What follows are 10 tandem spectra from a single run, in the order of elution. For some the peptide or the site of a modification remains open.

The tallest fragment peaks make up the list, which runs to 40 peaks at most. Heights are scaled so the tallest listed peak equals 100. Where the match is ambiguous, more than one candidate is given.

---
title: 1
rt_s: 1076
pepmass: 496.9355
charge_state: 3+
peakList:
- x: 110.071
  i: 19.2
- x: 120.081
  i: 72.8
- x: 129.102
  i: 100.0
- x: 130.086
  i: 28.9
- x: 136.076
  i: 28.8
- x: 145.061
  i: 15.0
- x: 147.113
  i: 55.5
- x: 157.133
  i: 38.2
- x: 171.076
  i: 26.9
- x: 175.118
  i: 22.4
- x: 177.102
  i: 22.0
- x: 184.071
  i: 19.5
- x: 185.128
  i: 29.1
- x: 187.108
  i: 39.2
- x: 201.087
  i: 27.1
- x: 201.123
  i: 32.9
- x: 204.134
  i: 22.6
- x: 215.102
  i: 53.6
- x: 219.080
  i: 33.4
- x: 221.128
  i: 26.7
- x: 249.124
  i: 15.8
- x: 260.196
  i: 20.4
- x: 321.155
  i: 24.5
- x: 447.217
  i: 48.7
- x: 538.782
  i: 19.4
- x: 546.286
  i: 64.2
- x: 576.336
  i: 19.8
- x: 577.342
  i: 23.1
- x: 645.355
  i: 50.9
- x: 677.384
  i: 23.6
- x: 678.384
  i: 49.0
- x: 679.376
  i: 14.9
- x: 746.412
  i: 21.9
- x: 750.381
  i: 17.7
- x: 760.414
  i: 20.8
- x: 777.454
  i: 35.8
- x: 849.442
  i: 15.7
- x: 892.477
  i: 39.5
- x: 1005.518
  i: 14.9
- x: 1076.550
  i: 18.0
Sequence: IAEVAGSDKASAELK
P(correct): 90%
Elemental formula: C63H109N17O24
Theoretical neutral mass: 1487.7831 Da
Bond coverage: 5 of 14
Interpreted peaks:
ion	m/z
y1-H2O	129.10
y1-NH3	130.09
y1	147.11
a2	157.13
b2	185.13
y2	260.20
y11++	538.78
y10	1005.52
y11	1076.55
Looks chimeric with: GSGFVVGNEK [z=2] - b2 145.06, y4 447.22, y5 546.29, y6 645.36, y8 849.44

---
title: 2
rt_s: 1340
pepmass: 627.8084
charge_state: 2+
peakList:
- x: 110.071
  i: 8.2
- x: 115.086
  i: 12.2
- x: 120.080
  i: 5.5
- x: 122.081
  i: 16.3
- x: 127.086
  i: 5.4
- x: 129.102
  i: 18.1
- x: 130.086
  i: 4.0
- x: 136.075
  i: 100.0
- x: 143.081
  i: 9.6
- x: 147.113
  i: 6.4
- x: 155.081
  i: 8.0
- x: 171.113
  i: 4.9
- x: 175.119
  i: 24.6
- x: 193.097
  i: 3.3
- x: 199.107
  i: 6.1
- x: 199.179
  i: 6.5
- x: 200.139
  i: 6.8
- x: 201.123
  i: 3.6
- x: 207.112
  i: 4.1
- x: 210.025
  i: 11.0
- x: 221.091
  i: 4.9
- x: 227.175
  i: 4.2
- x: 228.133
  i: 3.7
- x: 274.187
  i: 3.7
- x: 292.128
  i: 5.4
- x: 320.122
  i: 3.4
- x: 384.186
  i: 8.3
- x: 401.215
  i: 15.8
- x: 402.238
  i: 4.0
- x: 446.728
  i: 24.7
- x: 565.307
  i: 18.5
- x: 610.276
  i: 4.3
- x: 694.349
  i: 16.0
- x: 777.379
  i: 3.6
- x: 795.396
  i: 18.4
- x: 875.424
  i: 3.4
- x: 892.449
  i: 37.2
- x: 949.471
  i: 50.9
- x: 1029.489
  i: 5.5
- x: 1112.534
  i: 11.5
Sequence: AAYGPTEYQVR
P(correct): 99%
Elemental formula: C56H83N15O18
Theoretical neutral mass: 1253.6041 Da
Bond coverage: 8 of 10
Interpreted peaks:
ion	m/z
a2	115.09
GP-CO internal	127.09
imm. Y	136.08
b2	143.08
GP internal	155.08
PT-CO internal	171.11
y1	175.12
YG-CO internal	193.10
PT internal	199.11
QV-CO internal	200.14
YG internal	221.09
QV internal	228.13
y2	274.19
YQ internal	292.13
y7++	446.73
y4	565.31
y5	694.35
y6-H2O	777.38
y6	795.40
y7-NH3	875.42
y7	892.45
y8	949.47
y9	1112.53

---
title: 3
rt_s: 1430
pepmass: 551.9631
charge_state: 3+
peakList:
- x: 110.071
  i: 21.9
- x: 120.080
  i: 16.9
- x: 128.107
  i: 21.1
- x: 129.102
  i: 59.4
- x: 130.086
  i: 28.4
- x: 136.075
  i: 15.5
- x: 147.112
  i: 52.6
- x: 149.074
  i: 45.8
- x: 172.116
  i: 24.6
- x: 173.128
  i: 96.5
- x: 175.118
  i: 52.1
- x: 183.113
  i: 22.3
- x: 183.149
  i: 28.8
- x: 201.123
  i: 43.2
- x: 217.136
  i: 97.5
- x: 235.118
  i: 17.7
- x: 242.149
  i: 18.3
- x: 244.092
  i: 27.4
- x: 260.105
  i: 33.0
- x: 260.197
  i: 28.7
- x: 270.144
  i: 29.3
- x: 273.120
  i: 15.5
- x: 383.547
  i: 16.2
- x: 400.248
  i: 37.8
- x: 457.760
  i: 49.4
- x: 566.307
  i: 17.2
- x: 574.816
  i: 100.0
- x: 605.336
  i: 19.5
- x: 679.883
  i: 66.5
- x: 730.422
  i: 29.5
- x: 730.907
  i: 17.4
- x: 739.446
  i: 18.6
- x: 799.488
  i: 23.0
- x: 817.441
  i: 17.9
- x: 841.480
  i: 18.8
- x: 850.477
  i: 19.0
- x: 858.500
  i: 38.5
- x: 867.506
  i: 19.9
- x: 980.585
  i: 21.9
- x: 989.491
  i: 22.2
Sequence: MQAASGQLQQTHLLK
P(correct): 90%
Elemental formula: C70H120N22O22S
Theoretical neutral mass: 1652.8668 Da
Bond coverage: 6 of 14
Interpreted peaks:
ion	m/z
imm. H	110.07
y1-H2O	129.10
y1-NH3	130.09
y1	147.11
b2	260.11
y2	260.20
SGQ internal	273.12
y6	739.45
y7-NH3	850.48
y7	867.51
y8	980.59

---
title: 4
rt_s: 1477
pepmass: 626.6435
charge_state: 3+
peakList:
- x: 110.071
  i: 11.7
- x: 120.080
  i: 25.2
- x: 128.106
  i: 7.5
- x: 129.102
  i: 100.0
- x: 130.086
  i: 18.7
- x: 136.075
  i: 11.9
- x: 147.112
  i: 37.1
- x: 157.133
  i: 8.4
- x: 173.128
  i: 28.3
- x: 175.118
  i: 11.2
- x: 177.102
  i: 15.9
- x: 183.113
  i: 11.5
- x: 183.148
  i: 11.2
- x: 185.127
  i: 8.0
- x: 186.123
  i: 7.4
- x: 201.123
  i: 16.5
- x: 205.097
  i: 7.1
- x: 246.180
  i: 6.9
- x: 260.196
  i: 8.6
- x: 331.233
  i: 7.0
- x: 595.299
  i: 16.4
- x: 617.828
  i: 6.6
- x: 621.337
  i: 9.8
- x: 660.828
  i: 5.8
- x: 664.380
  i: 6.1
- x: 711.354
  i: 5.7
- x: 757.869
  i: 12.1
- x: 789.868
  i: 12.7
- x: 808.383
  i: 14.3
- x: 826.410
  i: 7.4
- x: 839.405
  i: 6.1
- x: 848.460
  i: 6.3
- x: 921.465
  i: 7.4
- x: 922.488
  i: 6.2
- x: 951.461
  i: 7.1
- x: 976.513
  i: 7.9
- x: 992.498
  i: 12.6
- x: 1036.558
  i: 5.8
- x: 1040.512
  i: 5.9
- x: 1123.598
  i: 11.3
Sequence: VTVSQEGHQTM(ox)GAFTIR
P(correct): 90%
Elemental formula: C79H128N24O27S
Theoretical neutral mass: 1876.9101 Da
Bond coverage: 5 of 16
Interpreted peaks:
ion	m/z
imm. H	110.07
imm. F	120.08
a2	173.13
y1	175.12
b2-H2O	183.11
y3-H2O++	186.12
b2	201.12
y6	664.38
y14-CH4SO++	757.87
y14++	789.87
y15++	839.41
y8-CH4SO	848.46
y9-CH4SO	976.51
y9	1040.51

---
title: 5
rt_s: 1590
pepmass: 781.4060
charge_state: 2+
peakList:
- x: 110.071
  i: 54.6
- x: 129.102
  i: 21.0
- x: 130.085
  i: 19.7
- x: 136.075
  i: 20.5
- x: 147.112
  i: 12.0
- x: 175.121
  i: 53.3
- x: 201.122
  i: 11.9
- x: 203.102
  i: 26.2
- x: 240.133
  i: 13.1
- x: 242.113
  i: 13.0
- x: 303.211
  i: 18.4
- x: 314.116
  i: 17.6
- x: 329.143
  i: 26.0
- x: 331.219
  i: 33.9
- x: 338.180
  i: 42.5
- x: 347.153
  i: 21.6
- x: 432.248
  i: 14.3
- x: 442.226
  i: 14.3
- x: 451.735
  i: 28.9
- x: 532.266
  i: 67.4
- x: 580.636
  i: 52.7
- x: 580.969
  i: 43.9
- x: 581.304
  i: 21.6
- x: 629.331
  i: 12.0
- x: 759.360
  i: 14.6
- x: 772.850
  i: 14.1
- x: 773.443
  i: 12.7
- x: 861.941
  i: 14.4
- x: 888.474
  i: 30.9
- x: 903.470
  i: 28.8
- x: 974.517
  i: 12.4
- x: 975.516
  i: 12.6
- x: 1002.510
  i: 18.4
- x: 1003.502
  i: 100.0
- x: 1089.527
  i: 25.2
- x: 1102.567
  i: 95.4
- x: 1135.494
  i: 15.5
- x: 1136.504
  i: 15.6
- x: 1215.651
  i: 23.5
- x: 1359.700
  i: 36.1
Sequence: TTGSIVDDEVLEKR
P(correct): 99%
Elemental formula: C65H112N18O26
Theoretical neutral mass: 1560.7995 Da
Bond coverage: 9 of 13
Interpreted peaks:
ion	m/z
y1	175.12
SI internal	201.12
b2	203.10
b3-H2O	242.11
y2	303.21
b4-H2O	329.14
b4	347.15
y3	432.25
b5-H2O	442.23
y6	773.44
y7	888.47
y8	1003.50
y9	1102.57
y10	1215.65
y12	1359.70

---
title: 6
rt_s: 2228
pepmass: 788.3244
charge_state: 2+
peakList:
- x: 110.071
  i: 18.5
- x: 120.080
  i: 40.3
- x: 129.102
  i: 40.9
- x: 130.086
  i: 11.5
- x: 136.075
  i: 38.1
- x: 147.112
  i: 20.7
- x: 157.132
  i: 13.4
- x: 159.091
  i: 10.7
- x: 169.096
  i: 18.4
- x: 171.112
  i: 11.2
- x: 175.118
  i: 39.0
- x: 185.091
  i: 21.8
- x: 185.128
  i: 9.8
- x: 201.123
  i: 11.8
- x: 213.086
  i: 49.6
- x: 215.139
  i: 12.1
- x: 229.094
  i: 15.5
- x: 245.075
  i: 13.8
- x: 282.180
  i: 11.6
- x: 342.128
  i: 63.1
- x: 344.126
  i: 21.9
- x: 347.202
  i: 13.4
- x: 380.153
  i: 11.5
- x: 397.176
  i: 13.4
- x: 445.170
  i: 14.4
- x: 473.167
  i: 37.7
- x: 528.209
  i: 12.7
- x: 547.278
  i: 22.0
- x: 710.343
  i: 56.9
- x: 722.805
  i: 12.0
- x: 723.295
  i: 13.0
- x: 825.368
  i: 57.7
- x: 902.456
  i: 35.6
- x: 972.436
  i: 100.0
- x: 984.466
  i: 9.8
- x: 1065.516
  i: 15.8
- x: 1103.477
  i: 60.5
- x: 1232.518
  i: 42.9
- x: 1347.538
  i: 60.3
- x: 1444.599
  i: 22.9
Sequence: MPDEMFDYAETAR
P(correct): 99%
Elemental formula: C67H98N16O24S2
Theoretical neutral mass: 1574.6381 Da
Bond coverage: 10 of 12
Interpreted peaks:
ion	m/z
imm. F	120.08
imm. Y	136.08
y1	175.12
PD-CO internal	185.09
PD internal	213.09
DE internal	245.08
PDE internal	342.13
b3	344.13
y3	347.20
a4	445.17
b4	473.17
y5	547.28
y6	710.34
y12++	722.81
y7	825.37
y8	972.44
y9	1103.48
y10	1232.52
y11	1347.54
y12	1444.60

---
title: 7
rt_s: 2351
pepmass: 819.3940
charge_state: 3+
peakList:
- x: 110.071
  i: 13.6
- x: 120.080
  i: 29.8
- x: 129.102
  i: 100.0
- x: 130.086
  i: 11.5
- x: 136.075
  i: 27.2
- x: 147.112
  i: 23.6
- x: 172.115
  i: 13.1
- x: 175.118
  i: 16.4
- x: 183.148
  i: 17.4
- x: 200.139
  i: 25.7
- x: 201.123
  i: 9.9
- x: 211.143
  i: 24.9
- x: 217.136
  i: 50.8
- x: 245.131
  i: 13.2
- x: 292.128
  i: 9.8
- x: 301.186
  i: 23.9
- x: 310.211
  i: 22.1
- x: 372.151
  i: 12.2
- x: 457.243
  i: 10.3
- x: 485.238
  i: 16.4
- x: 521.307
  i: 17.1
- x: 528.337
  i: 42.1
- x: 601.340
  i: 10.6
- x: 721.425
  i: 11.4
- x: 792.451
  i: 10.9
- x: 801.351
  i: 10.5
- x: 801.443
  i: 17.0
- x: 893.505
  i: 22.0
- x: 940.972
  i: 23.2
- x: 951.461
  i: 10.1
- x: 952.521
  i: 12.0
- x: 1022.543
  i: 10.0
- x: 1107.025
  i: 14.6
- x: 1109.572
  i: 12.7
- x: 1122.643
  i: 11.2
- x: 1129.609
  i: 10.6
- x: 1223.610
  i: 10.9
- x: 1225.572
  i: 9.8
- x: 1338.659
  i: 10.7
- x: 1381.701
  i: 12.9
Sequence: MLSEDPTMAVDHDAVLNETVIR
P(correct): 60%
Close rivals: anything else 40%
Interpreted peaks:
ion	m/z
imm. H	110.07
y1	175.12
a2	217.14
b2	245.13
y17++	940.97
y10	1129.61
y12	1381.70

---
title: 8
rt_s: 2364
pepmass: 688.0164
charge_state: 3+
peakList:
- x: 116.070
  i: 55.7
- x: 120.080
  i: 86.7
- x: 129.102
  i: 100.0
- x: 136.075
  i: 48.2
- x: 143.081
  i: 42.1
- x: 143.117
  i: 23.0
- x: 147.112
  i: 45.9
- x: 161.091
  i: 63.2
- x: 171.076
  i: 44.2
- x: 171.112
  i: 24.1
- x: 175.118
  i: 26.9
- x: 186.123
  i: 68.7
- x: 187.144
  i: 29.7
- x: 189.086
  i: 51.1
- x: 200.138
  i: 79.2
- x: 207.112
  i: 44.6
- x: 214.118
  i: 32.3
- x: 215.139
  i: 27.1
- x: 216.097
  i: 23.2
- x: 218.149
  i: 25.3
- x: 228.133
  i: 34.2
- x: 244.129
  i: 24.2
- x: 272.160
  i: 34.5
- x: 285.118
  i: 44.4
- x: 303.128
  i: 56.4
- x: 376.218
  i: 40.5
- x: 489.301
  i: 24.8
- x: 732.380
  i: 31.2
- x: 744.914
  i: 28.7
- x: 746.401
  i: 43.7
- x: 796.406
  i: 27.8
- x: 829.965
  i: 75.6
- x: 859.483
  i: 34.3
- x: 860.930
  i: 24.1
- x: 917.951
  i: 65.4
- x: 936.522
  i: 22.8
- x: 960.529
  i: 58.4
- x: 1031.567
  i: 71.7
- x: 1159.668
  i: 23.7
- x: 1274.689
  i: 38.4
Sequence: NLNEQALQAYLASEDARR
P(correct): 90%
Elemental formula: C86H140N28O31
Theoretical neutral mass: 2061.0239 Da
Bond coverage: 5 of 17
Interpreted peaks:
ion	m/z
imm. Y	136.08
y1	175.12
a2	200.14
b2	228.13
y13++	732.38
y14++	796.41
y15++	860.93
y16++	917.95

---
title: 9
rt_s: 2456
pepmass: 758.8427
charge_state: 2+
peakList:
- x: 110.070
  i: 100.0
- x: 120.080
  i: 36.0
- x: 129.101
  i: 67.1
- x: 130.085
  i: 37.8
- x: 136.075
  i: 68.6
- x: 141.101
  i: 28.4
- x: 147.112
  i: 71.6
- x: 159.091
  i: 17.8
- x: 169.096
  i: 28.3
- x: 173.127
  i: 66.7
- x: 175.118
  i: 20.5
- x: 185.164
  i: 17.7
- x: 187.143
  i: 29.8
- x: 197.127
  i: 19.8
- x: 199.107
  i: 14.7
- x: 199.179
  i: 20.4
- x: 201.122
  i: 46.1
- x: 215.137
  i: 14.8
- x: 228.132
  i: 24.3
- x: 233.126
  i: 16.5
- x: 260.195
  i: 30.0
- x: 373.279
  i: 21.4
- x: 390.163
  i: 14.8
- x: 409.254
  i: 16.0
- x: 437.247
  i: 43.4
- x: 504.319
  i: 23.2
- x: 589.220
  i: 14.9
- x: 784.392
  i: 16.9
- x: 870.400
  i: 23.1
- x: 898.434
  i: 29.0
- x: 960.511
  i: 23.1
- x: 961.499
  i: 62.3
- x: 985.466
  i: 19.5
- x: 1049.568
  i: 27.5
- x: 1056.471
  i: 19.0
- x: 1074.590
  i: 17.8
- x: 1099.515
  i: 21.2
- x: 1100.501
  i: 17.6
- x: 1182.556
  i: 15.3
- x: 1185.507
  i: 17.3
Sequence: APYEWTEGAFSMK
P(correct): 90%
Elemental formula: C70H97N15O21S
Theoretical neutral mass: 1515.6704 Da
Bond coverage: 5 of 12
Interpreted peaks:
ion	m/z
imm. F	120.08
y1-H2O	129.10
y1-NH3	130.09
imm. Y	136.08
a2	141.10
y1	147.11
imm. W	159.09
b2	169.10
PYE internal	390.16
y8	870.40
y9	1056.47
y10	1185.51

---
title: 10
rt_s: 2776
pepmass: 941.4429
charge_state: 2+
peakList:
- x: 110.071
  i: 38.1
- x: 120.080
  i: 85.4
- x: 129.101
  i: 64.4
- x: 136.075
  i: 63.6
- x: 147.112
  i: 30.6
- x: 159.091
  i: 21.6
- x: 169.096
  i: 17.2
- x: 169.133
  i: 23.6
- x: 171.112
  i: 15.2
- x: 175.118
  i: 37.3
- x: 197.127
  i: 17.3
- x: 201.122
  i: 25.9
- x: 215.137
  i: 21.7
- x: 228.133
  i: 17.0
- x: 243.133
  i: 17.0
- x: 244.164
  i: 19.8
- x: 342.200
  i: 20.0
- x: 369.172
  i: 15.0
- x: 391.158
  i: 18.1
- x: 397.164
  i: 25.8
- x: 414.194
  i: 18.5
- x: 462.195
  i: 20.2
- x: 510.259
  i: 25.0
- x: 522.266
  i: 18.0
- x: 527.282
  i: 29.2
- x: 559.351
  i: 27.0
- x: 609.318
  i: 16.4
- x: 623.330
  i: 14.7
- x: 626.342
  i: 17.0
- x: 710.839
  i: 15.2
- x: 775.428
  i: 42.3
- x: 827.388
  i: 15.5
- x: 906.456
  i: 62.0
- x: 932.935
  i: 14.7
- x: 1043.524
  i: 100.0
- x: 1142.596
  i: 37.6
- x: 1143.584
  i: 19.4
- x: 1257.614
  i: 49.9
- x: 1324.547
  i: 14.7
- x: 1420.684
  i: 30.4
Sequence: AGFDAYDVHMTDLLTGR
P(correct): 99%
Elemental formula: C82H124N22O27S
Theoretical neutral mass: 1880.8727 Da
Bond coverage: 9 of 16
Interpreted peaks:
ion	m/z
imm. H	110.07
imm. F	120.08
imm. Y	136.08
y1	175.12
LT-H2O internal	197.13
LT internal	215.14
DLL internal	342.20
b4	391.16
b5	462.20
y9++	522.27
y5	559.35
y12++	710.84
y7	775.43
y8	906.46
parent-NH3++	932.94
y9	1043.52
y10	1142.60
y11	1257.61
y12	1420.68

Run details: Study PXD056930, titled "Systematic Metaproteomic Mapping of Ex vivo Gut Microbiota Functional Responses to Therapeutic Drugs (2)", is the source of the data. The enzyme used for digestion was trypsin. The fragmentation method was HCD, and the measurements were made on Orbitrap Exploris 480.